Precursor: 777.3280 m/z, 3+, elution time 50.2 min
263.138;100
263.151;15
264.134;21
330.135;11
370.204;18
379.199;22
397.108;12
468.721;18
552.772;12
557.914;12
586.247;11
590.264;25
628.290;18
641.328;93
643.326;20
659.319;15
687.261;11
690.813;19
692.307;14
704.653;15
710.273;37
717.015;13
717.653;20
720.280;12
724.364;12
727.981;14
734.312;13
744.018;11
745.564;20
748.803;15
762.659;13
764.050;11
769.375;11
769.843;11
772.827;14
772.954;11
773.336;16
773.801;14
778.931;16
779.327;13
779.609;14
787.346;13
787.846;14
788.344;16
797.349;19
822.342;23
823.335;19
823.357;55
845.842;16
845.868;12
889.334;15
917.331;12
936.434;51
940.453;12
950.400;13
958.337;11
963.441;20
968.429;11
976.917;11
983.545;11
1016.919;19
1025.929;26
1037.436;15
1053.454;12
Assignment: HEDEQALLDQNSQT[+79.9663]PPPSPF [85%]
Error: -11.9 ppm; From protein: E3 ubiquitin-protein ligase MYCBP2 (MYCBP2, O75592); Protein positions: 2670-2689; Taxon: Homo sapiens; Termini: one end was not made by the enzyme; Stretches of unproven order: H1-A6, D9-Q10, P15-S18, P19-F20
Ion assignments: 263.138 is y2 | 641.328 is y6 | 823.357 is b7 | 936.434 is b8 | 710.273 is b6 | 1025.929 is b18-NH3++ | 590.264 is b10++ | 822.342 is y7 | 379.199 is internal-PPPS | 690.813 is b12++ | 468.721 is b8++ | 1037.436 is y9 | 950.400 is y8 | 397.108 is internal-SQT[+79.9663] | 724.364 is y7-H3PO4

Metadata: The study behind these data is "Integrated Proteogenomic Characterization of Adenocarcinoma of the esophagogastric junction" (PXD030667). Organism: Homo sapiens. The digestion used trypsin. Run on autoflex.